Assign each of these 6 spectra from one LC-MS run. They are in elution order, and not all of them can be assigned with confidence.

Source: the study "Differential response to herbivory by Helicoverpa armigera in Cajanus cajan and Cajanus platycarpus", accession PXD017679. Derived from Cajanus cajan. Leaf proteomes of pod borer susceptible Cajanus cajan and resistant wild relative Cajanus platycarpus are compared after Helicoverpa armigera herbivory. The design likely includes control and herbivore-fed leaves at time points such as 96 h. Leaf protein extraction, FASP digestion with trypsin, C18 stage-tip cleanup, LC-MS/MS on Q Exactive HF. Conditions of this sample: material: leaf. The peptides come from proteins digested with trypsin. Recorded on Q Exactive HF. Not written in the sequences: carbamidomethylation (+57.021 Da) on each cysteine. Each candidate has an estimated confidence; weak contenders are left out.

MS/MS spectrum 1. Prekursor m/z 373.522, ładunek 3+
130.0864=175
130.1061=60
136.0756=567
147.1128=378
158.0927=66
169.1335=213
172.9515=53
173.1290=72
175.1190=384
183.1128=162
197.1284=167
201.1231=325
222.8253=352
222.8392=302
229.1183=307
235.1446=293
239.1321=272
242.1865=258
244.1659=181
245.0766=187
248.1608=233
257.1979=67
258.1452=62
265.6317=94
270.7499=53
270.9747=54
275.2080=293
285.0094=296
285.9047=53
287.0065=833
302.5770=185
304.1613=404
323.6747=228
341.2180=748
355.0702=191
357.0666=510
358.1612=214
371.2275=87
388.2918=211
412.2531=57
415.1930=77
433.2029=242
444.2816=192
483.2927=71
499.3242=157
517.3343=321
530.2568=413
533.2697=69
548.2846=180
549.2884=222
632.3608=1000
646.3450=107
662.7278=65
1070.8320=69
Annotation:
| m/z | ion |
|---|---|
| 158.09 | y(1)-NH3+ |
| 175.12 | y(1)+ |
| 242.19 | b(2)+ |
| 265.63 | y(4)++ |
| 304.16 | y(2)+ |
| 371.23 | b(3)+ |
| 415.19 | y(3)-H2O+ |
| 433.20 | y(3)+ |
| 530.26 | y(4)+ |
Assignment: LKEMSPEER
Posterior probability: 95%
Protein match: Alpha-1,4 glucan phosphorylase (KK1_015613, A0A151SZD7)
Protein positions: 595-603

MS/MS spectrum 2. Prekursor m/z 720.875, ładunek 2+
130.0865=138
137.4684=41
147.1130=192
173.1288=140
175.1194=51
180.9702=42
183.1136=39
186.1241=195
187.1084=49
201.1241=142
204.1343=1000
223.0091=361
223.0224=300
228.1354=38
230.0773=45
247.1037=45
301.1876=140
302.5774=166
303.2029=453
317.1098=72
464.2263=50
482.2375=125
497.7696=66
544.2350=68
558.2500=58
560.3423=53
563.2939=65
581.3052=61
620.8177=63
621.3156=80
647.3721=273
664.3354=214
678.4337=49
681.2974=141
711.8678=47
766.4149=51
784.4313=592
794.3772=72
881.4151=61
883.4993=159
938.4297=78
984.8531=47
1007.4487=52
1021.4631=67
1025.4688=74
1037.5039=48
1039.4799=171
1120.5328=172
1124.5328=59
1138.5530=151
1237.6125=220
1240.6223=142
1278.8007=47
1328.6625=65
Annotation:
| m/z | ion |
|---|---|
| 130.09 | y(1)-NH3+ |
| 147.11 | y(1)+ |
| 186.12 | y(2)-H2O+ |
| 187.11 | y(2)-NH3+ |
| 204.13 | y(2)+ |
| 303.20 | y(3)+ |
| 560.34 | y(5)+ |
| 621.32 | b(5)+ |
| 711.87 | precursor-H2O++ |
| 881.42 | b(7)+ |
| 1120.53 | b(9)-H2O+ |
| 1138.55 | b(9)+ |
| 1237.61 | b(10)+ |
Assignment: EYLSKMEKEVGK
Posterior probability: 60%
Could also be: none of these (prob. 40%)

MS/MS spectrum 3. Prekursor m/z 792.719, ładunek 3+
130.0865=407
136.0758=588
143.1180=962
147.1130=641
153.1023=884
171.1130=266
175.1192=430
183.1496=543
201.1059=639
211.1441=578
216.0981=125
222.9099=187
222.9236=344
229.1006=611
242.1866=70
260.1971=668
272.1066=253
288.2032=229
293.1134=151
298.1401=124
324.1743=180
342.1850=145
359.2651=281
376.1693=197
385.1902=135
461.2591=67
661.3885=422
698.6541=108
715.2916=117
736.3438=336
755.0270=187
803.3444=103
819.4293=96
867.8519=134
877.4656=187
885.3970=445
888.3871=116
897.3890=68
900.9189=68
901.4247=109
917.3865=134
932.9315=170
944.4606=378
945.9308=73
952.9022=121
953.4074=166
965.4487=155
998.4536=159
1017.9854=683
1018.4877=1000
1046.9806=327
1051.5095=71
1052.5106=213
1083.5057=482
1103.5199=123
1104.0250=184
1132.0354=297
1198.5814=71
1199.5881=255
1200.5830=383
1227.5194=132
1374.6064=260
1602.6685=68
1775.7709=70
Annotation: none made
Assignment: no reliable match

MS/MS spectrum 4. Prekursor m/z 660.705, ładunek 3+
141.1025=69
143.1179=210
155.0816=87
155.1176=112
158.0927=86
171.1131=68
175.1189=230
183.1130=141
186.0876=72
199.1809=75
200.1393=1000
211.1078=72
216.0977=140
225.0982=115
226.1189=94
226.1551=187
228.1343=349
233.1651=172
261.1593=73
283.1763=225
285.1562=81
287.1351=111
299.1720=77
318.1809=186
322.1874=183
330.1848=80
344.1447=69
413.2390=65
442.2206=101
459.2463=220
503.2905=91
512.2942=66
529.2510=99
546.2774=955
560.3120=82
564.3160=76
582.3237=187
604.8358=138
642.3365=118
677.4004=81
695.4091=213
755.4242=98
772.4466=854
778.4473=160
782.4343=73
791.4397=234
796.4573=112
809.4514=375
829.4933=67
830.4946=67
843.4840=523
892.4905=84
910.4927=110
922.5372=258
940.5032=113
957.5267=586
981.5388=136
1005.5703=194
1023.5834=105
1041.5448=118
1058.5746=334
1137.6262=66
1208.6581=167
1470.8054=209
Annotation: none made
Assignment: unassigned

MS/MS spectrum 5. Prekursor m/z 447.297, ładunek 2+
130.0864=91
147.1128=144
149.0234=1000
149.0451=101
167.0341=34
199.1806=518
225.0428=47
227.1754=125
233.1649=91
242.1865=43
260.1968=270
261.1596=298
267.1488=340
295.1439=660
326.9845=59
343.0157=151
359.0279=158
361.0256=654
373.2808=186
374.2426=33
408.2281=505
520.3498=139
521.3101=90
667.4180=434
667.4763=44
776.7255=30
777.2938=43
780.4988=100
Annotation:
| m/z | ion |
|---|---|
| 130.09 | y(1)-NH3+ |
| 147.11 | y(1)+ |
| 199.18 | a(2)+ |
| 227.18 | b(2)+ |
| 242.19 | y(2)-H2O+ |
| 260.20 | y(2)+ |
| 373.28 | y(3)+ |
| 374.24 | b(3)+ |
| 408.23 | LFF internal |
| 520.35 | y(4)+ |
| 521.31 | b(4)+ |
| 667.42 | y(5)+ |
| 780.50 | y(6)+ |
Assignment: LLFFLLK
Posterior probability: 95%

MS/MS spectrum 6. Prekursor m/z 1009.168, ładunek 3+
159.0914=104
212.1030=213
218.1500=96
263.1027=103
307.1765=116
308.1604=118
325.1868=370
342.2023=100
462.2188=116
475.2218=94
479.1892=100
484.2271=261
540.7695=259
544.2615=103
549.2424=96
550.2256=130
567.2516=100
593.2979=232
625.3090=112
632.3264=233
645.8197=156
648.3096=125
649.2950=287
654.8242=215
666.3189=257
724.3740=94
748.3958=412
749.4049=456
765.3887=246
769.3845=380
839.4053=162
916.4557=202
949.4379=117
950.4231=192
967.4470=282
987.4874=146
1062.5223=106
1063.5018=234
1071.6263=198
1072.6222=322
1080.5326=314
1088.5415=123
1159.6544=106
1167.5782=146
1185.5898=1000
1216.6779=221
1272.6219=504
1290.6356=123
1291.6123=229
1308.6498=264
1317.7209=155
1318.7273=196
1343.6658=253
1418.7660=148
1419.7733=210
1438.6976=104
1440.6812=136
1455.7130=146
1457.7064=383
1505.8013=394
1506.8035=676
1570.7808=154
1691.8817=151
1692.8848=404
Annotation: none made
Assignment: unknown